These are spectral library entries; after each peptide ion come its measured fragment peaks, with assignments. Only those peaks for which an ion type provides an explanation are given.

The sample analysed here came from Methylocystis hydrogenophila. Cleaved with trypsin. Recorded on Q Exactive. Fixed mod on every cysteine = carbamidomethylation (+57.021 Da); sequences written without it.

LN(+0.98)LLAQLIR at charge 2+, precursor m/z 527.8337
[86.097] 1000 immonium L/I
[600.382] 621 y5
[713.466] 380 y6
[826.548] 251 y7
[229.118] 243 b2
[941.576] 175 y8
[342.202] 163 b3
[201.124] 141 a2
[175.119] 136 y1
[199.180] 106 internal LL-CO
[288.203] 52 y2
[401.286] 48 y3
[413.241] 45 internal N(+0.98)LLA
[227.175] 35 internal LL
[84.045] 18 immonium Q-NH3
[313.185] 17 internal LAQ
[324.191] 13 b3-H2O
[211.109] 12 b2-H2O
ID confidence: 0.99

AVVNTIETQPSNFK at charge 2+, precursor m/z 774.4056
[592.309] 1000 y5
[950.457] 674 y8
[171.113] 581 b2
[143.118] 385 a2
[1063.542] 368 y9
[821.415] 349 y7
[1278.633] 303 y11
[1164.590] 255 y10
[214.119] 177 internal VN
[270.181] 162 b3
[315.166] 148 internal VNT
[216.098] 131 internal NT
[703.340] 129 y6-NH3
[297.155] 120 internal VNT-H2O
[467.262] 111 b5-H2O
[485.272] 106 b5
[1377.701] 106 y12
[1261.606] 105 y11-NH3
[932.448] 89 y8-H2O
[575.284] 88 y5-NH3
[680.843] 74 y12-NH3^2+
[1260.616] 73 y11-H2O
[720.368] 72 y6
[294.181] 66 y2
[408.226] 60 y3
[580.344] 59 b6-H2O
[630.815] 58 y11-H2O^2+
[933.440] 56 y8-NH3
[384.225] 51 b4
[574.299] 51 y5-H2O
[680.346] 47 y12-H2O^2+
[702.357] 46 y6-H2O
[495.253] 43 y4
[446.204] 43 internal PSNF
[299.135] 42 internal PSN
ID confidence: 0.99